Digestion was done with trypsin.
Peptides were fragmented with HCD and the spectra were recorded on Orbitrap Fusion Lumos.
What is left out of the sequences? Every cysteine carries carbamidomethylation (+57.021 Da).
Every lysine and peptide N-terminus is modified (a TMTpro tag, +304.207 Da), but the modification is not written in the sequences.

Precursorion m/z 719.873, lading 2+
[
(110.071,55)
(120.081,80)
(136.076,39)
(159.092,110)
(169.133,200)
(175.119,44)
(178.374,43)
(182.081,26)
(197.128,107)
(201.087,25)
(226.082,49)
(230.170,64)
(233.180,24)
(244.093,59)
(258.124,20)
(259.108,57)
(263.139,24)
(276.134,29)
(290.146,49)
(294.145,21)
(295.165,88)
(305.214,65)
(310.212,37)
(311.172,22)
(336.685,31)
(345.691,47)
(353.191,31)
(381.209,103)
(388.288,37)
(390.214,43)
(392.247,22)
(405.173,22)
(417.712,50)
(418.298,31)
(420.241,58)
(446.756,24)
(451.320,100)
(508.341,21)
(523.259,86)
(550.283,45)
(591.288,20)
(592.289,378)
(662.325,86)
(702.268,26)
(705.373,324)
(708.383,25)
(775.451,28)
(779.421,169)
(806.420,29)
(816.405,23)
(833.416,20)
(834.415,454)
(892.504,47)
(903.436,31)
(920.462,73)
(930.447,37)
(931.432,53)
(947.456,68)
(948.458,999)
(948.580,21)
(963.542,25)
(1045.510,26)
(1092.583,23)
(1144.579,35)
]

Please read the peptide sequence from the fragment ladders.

The neutral mass of the precursor (m/z 719.873, 2+) is 1437.731 Da.

b series, N-terminal end first, starting from the mass of a proton (1.007):
b1 420.241: +419.234 = D with the terminal +304.21
b3 592.289: +172.048 = a gap consistent with D + G
b4 705.373: +113.084 = L/I
b5 834.415: +129.042 = E
b6 948.458: +114.043 = N
b7 1045.510: +97.052 = P
b8 1144.579: +99.069 = V
The last b ion falls 276.15 short of MH+ minus water, which corresponds to a gap consistent with L/I + Y

So far the sequence reads D[gap 172.048]LENPV[gap 276.15], with masses in place of the unread parts. L = Leu or Ile.

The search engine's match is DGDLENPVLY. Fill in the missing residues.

The gap of 172.048 is GD, calculated 172.048.
The gap of 276.15 is LY, calculated 276.147.
Whole peptide: calculated 1437.731 Da, measured 1437.731.

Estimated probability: 99%
Labelled peaks: 948.458 -> b6+ | 834.415 -> b5+ | 592.289 -> b3+ | 705.373 -> b4+ | 169.133 -> int PV-CO | 197.128 -> int PV | 295.165 -> y2+ | 920.462 -> a6+ | 305.214 -> tag ion | 244.093 -> int EN | 420.241 -> b1+ | 931.432 -> b6-NH3+ | 226.082 -> int EN-H2O | 136.076 -> imm(Y) | 310.212 -> int PVL | 930.447 -> b6-H2O+ | 1144.579 -> b8+ | 806.420 -> a5+ | 1045.510 -> b7+ | 182.081 -> y1+ | 816.405 -> b5-H2O+ | 311.172 -> int NPV | 392.247 -> a1+